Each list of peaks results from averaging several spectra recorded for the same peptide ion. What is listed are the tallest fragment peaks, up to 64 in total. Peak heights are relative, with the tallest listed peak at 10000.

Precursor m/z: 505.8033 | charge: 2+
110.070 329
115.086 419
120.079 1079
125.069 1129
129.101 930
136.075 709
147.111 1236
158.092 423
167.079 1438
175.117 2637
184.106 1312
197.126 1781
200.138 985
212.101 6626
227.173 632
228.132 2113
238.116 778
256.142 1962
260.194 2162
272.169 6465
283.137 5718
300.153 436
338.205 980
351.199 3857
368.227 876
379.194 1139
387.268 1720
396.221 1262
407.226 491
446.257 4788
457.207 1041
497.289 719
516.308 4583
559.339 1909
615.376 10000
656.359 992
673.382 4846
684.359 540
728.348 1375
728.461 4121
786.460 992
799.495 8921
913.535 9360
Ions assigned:
615.376 y5
913.535 y8
799.495 y7
212.101 b2
283.137 b3
516.308 y4
728.461 y6
175.117 y1
387.268 y3
184.106 a2
396.221 b4
379.194 b4-NH3
368.227 a4
497.289 p-NH3++
158.092 y1-NH3
Ranked matches:
#1 PNALVEVLR | 99%
Formula: C45H79N13O13 | Monoisotopic mass: 1009.5920 Da | Organism: Escherichia coli

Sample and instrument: Sample: Escherichia coli. How were the ions fragmented? By HCD.